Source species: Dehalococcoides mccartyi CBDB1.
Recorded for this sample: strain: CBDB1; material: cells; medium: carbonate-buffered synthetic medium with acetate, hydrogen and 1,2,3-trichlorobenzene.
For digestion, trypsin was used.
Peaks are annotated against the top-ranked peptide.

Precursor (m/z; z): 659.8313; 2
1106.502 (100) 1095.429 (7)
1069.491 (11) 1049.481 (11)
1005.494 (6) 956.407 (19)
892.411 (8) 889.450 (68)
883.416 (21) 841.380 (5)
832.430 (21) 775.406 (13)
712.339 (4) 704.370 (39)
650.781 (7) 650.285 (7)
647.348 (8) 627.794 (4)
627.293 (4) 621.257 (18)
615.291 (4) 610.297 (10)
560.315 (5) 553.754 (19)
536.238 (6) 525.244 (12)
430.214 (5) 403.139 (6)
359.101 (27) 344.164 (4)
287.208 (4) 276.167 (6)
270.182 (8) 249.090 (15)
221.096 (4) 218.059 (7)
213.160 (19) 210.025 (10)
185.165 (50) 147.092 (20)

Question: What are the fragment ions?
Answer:
  276.167 y2 +TR
  560.315 y5 +NAV
  647.348 y6 +S
  704.370 y7 +G
  775.406 y8 +A
  832.430 y9 +G
  889.450 y10 +G
  1049.481 y11 +C(cam)
  525.244 y11^2
  1106.502 y12 +G
  553.754 y12^2
  610.297 y13^2 +I
  213.160 b2 +VI
  270.182 b3 +G
  430.214 b4 +C(cam)
  615.291 b7 +GGA
  185.165 a2
  218.059 internal GC(cam)

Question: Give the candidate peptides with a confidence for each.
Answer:
- VIGC(cam)GGAGSNAVTR, very strong

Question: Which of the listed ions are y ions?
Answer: y2, y5, y6, y7, y8, y9, y10, y11, y12 and y13.

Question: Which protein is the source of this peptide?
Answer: Cell division protein FtsZ (ftsZ, A0A916KM83), residues 15 to 28.

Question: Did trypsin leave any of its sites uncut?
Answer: No, none.

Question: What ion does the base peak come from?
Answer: m/z: 1106.502 | Ion: y12 | Description: the last 12 residues (GCGGAGSNAVTR), charge 1+